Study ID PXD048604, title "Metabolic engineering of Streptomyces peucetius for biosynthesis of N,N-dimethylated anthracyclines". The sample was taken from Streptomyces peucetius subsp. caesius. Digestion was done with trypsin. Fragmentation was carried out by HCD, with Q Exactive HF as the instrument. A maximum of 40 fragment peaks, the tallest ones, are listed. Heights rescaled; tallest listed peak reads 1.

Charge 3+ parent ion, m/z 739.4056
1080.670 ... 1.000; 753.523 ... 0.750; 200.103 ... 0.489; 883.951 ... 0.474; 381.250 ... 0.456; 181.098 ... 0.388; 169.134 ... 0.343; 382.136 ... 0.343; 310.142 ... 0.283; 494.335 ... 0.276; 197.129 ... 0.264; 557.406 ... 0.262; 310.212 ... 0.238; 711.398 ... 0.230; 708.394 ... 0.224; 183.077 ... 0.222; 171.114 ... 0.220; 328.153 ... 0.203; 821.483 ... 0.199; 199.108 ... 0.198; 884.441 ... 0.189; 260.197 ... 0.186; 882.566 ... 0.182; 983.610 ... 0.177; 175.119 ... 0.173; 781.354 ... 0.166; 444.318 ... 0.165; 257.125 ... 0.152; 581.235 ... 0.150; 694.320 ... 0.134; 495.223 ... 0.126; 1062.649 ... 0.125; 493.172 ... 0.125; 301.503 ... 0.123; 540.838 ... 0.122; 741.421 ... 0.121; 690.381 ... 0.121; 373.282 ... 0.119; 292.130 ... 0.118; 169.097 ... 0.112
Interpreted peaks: {"260.197": "y2+ +LK", "373.282": "y3+ +I", "444.318": "y4+ +A", "557.406": "y5+ +L", "753.523": "y7+ +PV", "882.566": "y8+ +E", "983.610": "y9+ +T", "1080.670": "y10+ +P", "540.838": "y10++", "200.103": "b2+ +AQ", "581.235": "b4+ +YW[Dioxidation]", "694.320": "b5+ +L", "781.354": "b6+ +S", "1062.649": "y10-H2O+", "183.077": "b2-NH3+", "169.134": "int(PV-CO)", "171.114": "int(PT-CO)", "181.098": "int(PT-H2O)", "197.129": "int(PV)", "199.108": "int(PT)", "257.125": "int(GAQ)", "292.130": "int(QY)", "310.142": "int(PTE-H2O)", "310.212": "int(PVL)", "328.153": "int(PTE)", "381.250": "int(PVLA)", "494.335": "int(PVLAI)", "495.223": "int(YW[Dioxidation]L)"}
Likeliest peptide: AQYW[Dioxidation]LSVGAQPTEPVLAILK
Probability correct: 0.90
Mods: dioxidation on W4
Monoisotopic mass: 2215.1889 Da
Precursor error: +2.8 ppm
Explained intensity: 76%
Cleavages seen: 12 of 19
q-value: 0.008
Protein match: Small ribosomal subunit protein bS16 (rpsP, A0ABY6ICD4)
Position in protein: 56-75
Species: Streptomyces peucetius
Precursor neutral mass: 2215.195 Da
Order taken from the database: A1-Q2, Y3-W4, V7-Q10, P14-V15, L19-K20